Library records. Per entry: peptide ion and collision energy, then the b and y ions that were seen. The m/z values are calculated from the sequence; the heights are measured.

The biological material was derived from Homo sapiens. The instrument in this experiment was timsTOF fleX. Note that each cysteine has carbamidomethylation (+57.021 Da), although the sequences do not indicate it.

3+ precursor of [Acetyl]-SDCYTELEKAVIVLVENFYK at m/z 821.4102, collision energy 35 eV
562.821	71 = y9++
571.287	56 = y4
584.745	47 = b9++
669.798	89 = b11++
700.330	32 = y5
726.340	86 = b12++
775.874	100 = b13++
799.398	63 = y6
832.985	10 = y14++
911.345	36 = b7
912.483	76 = y7
946.471	28 = b16++
1003.493	71 = b17++
1011.551	69 = y8
1029.562	83 = y17++
1040.388	26 = b8
1077.027	100 = b18++
1109.577	48 = y18++
1158.559	10 = b19++
1167.090	49 = y19++
1338.588	45 = b11
1451.672	10 = b12

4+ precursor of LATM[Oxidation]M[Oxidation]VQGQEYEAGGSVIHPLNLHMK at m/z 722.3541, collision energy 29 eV
551.813	44 = y9++
580.247	42 = b5
601.347	47 = y10++
644.863	32 = y11++
673.374	49 = y12++
679.315	33 = b6
701.885	48 = y13++
737.403	100 = y14++
801.925	31 = y15++
807.374	23 = b7
852.476	42 = y7
864.395	12 = b8
883.456	53 = y16++
947.978	30 = y17++
989.535	28 = y8
992.454	31 = b9
1040.518	34 = y19++
1121.497	28 = b10
1284.560	27 = b11

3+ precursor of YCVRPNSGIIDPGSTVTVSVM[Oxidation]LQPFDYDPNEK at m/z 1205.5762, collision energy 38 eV
487.251	100 = y4
880.368	32 = y7
1124.490	51 = y9
1246.120	80 = b23++
1275.615	95 = b11
1507.225	12 = b27++

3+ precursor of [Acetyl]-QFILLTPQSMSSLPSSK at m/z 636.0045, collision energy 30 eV
418.230	100 = y4
418.713	31 = y8++
618.346	94 = y6
705.378	45 = y7
738.392	51 = y14++
836.418	70 = y8
868.469	51 = y16++
923.450	34 = y9
983.556	11 = b8

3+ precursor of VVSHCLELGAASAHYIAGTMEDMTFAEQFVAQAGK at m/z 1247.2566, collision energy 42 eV
403.230	21 = y4
716.854	100 = b14++
720.404	49 = y7
848.462	46 = y8
977.505	55 = y9
1048.542	28 = y10
1099.522	66 = b21++
1510.683	33 = b28++

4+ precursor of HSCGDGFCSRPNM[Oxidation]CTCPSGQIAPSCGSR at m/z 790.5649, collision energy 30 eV
332.148	100 = y6++
566.235	90 = y5
582.719	93 = b10++
608.791	100 = y12++
663.288	61 = y6
734.325	43 = y7
847.409	36 = y8
972.339	86 = b16++
975.468	28 = y9
1064.382	51 = b18++
1076.461	86 = y19++
1092.892	12 = b19++
1119.521	57 = y11
1156.922	67 = b20++

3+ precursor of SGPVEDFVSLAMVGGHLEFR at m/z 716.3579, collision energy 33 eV
242.114	75 = b3
341.182	39 = b4
451.230	28 = y3
457.746	46 = y8++
470.225	56 = b5
585.251	36 = b6
615.327	15 = y11++
658.843	71 = y12++
701.373	42 = y5
708.377	7 = y13++
758.394	41 = y6
781.911	48 = y14++
815.416	100 = y7
839.424	85 = y15++
903.946	48 = y16++
913.443	42 = b18++
914.484	56 = y8
918.420	17 = b9
953.480	58 = y17++
986.977	7 = b19++
1002.006	56 = y18++
1030.517	42 = y19++
1045.525	41 = y9
1102.542	49 = b11
1116.562	41 = y10
1233.582	32 = b12
1316.678	16 = y12
1415.746	28 = y13

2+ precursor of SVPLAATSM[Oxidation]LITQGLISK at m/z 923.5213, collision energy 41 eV
347.229	64 = y3
460.313	83 = y4
468.282	37 = b5
517.334	100 = y5
539.319	88 = b6
640.366	70 = b7
645.393	61 = y6
727.398	55 = b8
746.441	8 = y7
859.525	20 = y8
874.434	32 = b9
972.609	46 = y9
987.518	9 = b10
1100.602	17 = b11
1119.644	53 = y10
1201.650	23 = b12
1206.676	8 = y11
1307.724	11 = y12
1378.761	43 = y13
1449.798	26 = y14
1499.814	41 = b15
1612.898	8 = b16

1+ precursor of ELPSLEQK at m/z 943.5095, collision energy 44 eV
243.134	20 = b2
427.219	24 = b4
517.298	35 = y4
604.330	4 = y5
669.345	18 = b6
701.383	100 = y6
797.404	45 = b7
814.467	15 = y7